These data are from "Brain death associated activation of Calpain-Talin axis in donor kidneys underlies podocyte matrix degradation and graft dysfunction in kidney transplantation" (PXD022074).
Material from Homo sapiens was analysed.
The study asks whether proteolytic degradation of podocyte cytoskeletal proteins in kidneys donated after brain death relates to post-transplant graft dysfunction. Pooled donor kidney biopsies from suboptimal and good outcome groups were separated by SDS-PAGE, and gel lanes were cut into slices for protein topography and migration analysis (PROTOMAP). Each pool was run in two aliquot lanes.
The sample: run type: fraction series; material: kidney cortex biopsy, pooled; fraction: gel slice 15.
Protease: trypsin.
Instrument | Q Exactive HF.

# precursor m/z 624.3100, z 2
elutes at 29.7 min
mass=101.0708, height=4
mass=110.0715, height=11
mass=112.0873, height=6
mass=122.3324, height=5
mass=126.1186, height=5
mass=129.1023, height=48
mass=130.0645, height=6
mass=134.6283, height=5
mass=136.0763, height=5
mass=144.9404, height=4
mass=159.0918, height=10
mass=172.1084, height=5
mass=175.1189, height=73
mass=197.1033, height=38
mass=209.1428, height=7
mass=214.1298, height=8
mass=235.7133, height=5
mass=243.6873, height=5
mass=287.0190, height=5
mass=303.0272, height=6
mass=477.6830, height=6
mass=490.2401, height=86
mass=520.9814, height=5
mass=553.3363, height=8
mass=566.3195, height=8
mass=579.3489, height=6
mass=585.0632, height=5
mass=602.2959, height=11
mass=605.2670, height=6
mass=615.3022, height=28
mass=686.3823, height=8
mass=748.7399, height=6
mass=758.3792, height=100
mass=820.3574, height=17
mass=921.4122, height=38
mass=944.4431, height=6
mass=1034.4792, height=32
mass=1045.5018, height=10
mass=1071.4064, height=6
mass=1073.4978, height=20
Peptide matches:
1. GRLTSQDWER 0.99
PTMs: none
Formula: C52H82N18O18
Error: -0.0 ppm
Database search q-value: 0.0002
From protein: Alpha-1,3/1,6-mannosyltransferase ALG2 (ALG2, Q9H553)
Location: 252-261
Observed mass: 1246.605 Da
Stretches of unproven order: G1-R2, S5-Q6, W8-E9
Fragment matches:
mz,ion
175.1189,y1 +R
490.2401,y3 +WE
605.2670,y4 +D
820.3574,y6 +SQ
921.4122,y7 +T
1034.4792,y8 +L
214.1298,b2 +GR
758.3792,b7
1073.4978,b9 +WE
197.1033,b2-NH3
1045.5018,a9
615.3022,p-H2O++
101.0708,imm(Q)
112.0873,imm(R-NH3)
159.0918,imm(W)